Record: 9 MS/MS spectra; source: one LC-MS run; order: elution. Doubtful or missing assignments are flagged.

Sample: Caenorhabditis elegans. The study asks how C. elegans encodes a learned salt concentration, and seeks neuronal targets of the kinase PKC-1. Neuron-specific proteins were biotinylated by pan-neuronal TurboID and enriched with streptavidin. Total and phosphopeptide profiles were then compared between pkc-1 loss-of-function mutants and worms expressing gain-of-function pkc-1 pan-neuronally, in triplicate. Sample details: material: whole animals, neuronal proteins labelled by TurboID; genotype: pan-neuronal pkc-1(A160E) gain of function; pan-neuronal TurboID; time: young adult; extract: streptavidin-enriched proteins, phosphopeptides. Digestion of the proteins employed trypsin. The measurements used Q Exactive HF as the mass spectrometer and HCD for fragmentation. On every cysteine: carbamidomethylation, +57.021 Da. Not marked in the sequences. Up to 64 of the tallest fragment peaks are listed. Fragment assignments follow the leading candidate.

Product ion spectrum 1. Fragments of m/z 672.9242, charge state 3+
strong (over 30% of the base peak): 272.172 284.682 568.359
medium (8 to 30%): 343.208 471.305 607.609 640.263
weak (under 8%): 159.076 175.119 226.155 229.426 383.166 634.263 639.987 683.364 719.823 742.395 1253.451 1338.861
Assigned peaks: 175.119 = y1+ +R; 272.172 = y2+ +P; 343.208 = y3+ +A; 471.305 = y4+ +K; 568.359 = y5+ +P; 284.682 = y5++; 383.166 = b4+; 640.263 = precursor-H3PO4+++; 159.076 = int(GT); 226.155 = int(PK)
Peptide call: SGTHTES(ph)ES(ph)EEDPKAPR
Est. probability: 0.25
Other possibilities: SGTHT(ph)ESES(ph)EEDPKAPR (prob. 0.15); SGTHT(ph)ES(ph)ESEEDPKAPR (prob. 0.15); S(ph)GTHTESES(ph)EEDPKAPR (prob. 0.05); something unlisted (prob. 0.40)

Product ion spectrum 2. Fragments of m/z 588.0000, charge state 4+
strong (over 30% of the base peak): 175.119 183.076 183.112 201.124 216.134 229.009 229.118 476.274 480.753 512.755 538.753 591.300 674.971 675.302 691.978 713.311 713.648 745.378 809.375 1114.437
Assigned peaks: 476.274 = y4+; 591.300 = y5+ +D; 809.375 = y7+ +AM(ox); 512.755 = y9++ +SK; 229.118 = b2+ +LD; 745.378 = y7-CH4SO+; 480.753 = y9-CH4SO++; 201.124 = a2+
Peptide call: LDDVREGS(ph)EEDSKAM(ox)DISEK
Est. probability: 0.85
Other possibilities: something unlisted (prob. 0.15)
Protein's organism: Caenorhabditis elegans; Order not fixed by the main ion series: L1-D2, D3-D11, S12-K13, A14-M15, I17-K20

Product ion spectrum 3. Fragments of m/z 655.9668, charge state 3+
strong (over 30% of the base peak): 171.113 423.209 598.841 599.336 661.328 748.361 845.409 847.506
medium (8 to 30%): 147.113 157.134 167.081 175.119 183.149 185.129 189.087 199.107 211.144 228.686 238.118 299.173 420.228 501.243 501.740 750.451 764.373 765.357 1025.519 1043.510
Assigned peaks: 175.119 = y1+ +R; 661.328 = y6+; 748.361 = y7+ +S; 845.409 = y8+ +P; 423.209 = y8++; 1043.510 = y10+ +PT; 189.087 = b2+ +ST; 171.113 = int(PT-CO); 183.149 = int(LP-CO); 199.107 = int(PT); 211.144 = int(LP)
Peptide call: STQQS(ph)PTLPTPSSSTNPR
Est. probability: 0.75
Other possibilities: STQQSPT(ph)LPTPSSSTNPR (prob. 0.10); something unlisted (prob. 0.15)
Protein's organism: Caenorhabditis elegans

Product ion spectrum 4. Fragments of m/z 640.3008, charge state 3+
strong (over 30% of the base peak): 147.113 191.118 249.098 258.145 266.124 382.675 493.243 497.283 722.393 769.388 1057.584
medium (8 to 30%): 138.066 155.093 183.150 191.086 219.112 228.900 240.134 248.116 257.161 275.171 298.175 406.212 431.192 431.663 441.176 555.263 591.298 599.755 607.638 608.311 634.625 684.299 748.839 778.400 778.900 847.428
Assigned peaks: 147.113 = y1+ +K; 275.171 = y2+ +Q; 406.212 = y3+ +M; 493.243 = y4+ +S; 847.428 = y8+; 266.124 = b2+ +HQ; 431.663 = b7++; 257.161 = y2-H2O+; 258.145 = y2-NH3+; 778.400 = y15-H3PO4++; 248.116 = b2-H2O+; 249.098 = b2-NH3+; 382.675 = b7-H3PO4++; 599.755 = b11-H2O++; 607.638 = precursor-H3PO4+++; 634.625 = precursor-NH3+++; 298.175 = int(SPI); 778.900 = y15-H3PO4++ 13C
Peptide call: HQTGDRS(ph)PLGSPISMQK
Est. probability: 0.75
Other possibilities: HQT(ph)GDRSPLGSPISMQK (prob. 0.15)

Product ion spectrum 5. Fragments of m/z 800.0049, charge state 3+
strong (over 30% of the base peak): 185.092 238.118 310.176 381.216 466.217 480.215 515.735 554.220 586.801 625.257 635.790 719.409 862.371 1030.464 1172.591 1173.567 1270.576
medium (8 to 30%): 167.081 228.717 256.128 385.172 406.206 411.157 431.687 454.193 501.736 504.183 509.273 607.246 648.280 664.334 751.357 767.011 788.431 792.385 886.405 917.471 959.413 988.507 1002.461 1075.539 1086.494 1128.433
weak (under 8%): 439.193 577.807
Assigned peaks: 310.176 = y2+ +YK; 381.216 = y3+ +A; 509.273 = y4+ +Q; 719.409 = y6+ +PI; 886.405 = y7+ +S(ph); 1086.494 = y9+ +AE; 1270.576 = y11+ +PS; 635.790 = y11++; 439.193 = b4+; 554.220 = b5+ +D; 625.257 = b6+ +A; 1128.433 = b11+; 788.431 = y7-H3PO4+; 917.471 = y8-H3PO4+; 988.507 = y9-H3PO4+; 1075.539 = y10-H3PO4+; 1172.591 = y11-H3PO4+; 586.801 = y11-H3PO4++; 607.246 = b6-H2O+; 862.371 = b9-H3PO4+; 431.687 = b9-H3PO4++; 959.413 = b10-H3PO4+; 480.215 = b10-H3PO4++; 1030.464 = b11-H3PO4+; 515.735 = b11-H3PO4++; 167.081 = int(PS-H2O); 185.092 = int(PS); 238.118 = int(APS-H2O); 256.128 = int(APS); 385.172 = int(PSAE); 504.183 = int(PAS(ph)PA)
Peptide call: VDSHDAPAS(ph)PAPSAES(ph)PIQAYK
Est. probability: 0.99
Other possibilities: n/a
Protein's organism: Caenorhabditis elegans; Order not fixed by the main ion series: V1-H4, P7-A11, P12-S13, A14-E15, P17-I18, Y21-K22

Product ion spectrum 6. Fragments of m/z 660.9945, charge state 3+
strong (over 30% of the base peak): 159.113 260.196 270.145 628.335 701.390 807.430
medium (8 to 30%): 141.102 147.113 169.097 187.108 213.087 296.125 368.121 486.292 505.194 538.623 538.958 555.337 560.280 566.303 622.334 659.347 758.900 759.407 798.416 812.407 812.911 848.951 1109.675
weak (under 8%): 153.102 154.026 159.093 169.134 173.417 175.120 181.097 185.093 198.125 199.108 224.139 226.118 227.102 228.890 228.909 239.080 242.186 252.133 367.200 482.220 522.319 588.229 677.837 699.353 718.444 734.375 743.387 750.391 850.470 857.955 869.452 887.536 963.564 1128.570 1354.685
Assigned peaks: 147.113 = y1+ +K; 260.196 = y2+ +L; 486.292 = y4+ +PE; 1109.675 = y9+; 555.337 = y9++; 701.390 = y11++ +YE; 758.900 = y12++ +D; 807.430 = y13++ +P; 538.623 = y13+++; 187.108 = b2+ +SV; 368.121 = b3+ +T(ph); 242.186 = y2-H2O+; 750.391 = y12-NH3++; 848.951 = y14-H3PO4++; 169.097 = b2-H2O+; 270.145 = b3-H3PO4+; 367.200 = b4-H3PO4+; 482.220 = b5-H3PO4+; 699.353 = b12-H3PO4++; 812.407 = b14-H3PO4++; 159.113 = a2+; 628.335 = precursor-H3PO4+++; 185.093 = int(PD-CO); 199.108 = int(EP-CO); 213.087 = int(PD); 227.102 = int(EP); 505.194 = int(PDYE); 538.958 = y13+++ 13C; 759.407 = y12++ 13C; 812.911 = b14-H3PO4++ 13C
Peptide call: SVT(ph)PDYEPLRKEPELK
Est. probability: 0.90
Other possibilities: S(ph)VTPDYEPLRKEPELK (prob. 0.10)
Protein's organism: Caenorhabditis elegans; Order not fixed by the main ion series: S1-V2, Y6-E7, P8-E12, P13-E14

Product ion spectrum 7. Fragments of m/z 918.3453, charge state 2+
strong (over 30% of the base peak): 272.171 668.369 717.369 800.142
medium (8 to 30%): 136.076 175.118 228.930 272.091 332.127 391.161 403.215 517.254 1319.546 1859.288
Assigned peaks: 175.118 = y1+ +R; 272.171 = y2+ +P; 403.215 = y3+ +M; 517.254 = y4+ +N; 717.369 = y6+ +SL; 1319.546 = y11+
Peptide call: SDS(ph)FDDDQESLNMPR
Est. probability: 0.65
Other possibilities: S(ph)DSFDDDQESLNMPR (prob. 0.30)
Protein's organism: Caenorhabditis elegans

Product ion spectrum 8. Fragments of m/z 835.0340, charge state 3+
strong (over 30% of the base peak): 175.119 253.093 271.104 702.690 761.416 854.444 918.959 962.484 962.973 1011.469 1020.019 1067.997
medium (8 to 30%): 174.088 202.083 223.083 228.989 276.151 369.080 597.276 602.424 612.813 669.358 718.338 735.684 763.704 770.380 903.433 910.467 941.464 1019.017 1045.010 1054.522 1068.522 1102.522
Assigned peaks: 175.119 = y1+ +R; 597.276 = y9++; 718.338 = y11++ +IE; 903.433 = y15++; 1011.469 = y17++ +SE; 202.083 = b2+ +NS; 369.080 = b3+ +S(ph); 612.813 = y10-H3PO4++; 669.358 = y11-H3PO4++; 761.416 = y13-H3PO4++; 854.444 = y15-H3PO4++; 918.959 = y16-H3PO4++; 962.484 = y17-H3PO4++; 1019.017 = y18-H3PO4++; 1102.522 = y19-H3PO4++; 271.104 = b3-H3PO4+; 174.088 = a2+
Peptide call: NSS(ph)LSEGEALIES(ph)RPPSREER
Est. probability: 0.55
Other possibilities: NSS(ph)LSEGEALIESRPPS(ph)REER (prob. 0.40)
Protein's organism: Caenorhabditis elegans

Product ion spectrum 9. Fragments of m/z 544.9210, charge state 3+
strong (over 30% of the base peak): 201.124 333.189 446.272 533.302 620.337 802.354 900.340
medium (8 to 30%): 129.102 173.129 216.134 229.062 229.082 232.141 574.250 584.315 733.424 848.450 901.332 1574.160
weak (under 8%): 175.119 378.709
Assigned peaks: 175.119 = y1+ +R; 232.141 = y2+ +G; 333.189 = y3+ +T; 446.272 = y4+ +L; 533.302 = y5+ +S; 620.337 = y6+ +S; 733.424 = y7+ +I; 848.450 = y8+ +D; 216.134 = b2+ +SK; 900.340 = b8+; 574.250 = b6-H3PO4+; 802.354 = b8-H3PO4+; 173.129 = int(SL-CO); 201.124 = int(SL)
Peptide call: SKS(ph)DSSLDISSLTGR
Est. probability: 0.35
Other possibilities: SKSDS(ph)SLDISSLTGR (prob. 0.30); SKSDSS(ph)LDISSLTGR (prob. 0.25); S(ph)KSDSSLDISSLTGR (prob. 0.05)
Protein's organism: Caenorhabditis elegans